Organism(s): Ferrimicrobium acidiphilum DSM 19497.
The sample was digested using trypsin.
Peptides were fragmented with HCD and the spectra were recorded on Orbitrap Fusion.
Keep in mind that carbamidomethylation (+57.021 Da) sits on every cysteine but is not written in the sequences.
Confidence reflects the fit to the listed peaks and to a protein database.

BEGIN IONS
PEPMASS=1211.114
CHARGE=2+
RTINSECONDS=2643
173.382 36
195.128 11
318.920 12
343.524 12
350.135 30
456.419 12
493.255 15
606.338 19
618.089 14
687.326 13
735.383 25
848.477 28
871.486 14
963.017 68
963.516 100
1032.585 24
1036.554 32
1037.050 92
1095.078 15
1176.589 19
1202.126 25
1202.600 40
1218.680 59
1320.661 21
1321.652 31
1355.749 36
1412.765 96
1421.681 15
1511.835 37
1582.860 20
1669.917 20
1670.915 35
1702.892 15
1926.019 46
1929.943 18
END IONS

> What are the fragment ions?
y5	493.255
y6 +L	606.338
y7 +E	735.383
y8 +I	848.477
y10 +AL	1032.585
y12 +SV	1218.680
y13 +H	1355.749
y14 +G	1412.765
y15 +V	1511.835
y16 +A	1582.860
y17 +S	1669.917
y20(2+) +PSA	963.017
y21(2+) +F	1036.554
b3 +AYD	350.135
parent-18(2+)	1202.126
parent-17(2+)	1202.600
y20(2+) M+1	963.516
y17 M+1	1670.915

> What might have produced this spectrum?
AYDFPSASAVGHSVALIELGGGFR
Confidence: 0.99
Not ruled out: n/a

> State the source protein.
Pseudomonalisin (pcp4, A0A0D8FTV2), residues 140 to 163.

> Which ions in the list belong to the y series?
y5, y6, y7, y8, y10, y12, y13, y14, y15, y16, y17, y20 and y21.

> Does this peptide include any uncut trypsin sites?
Count: 0.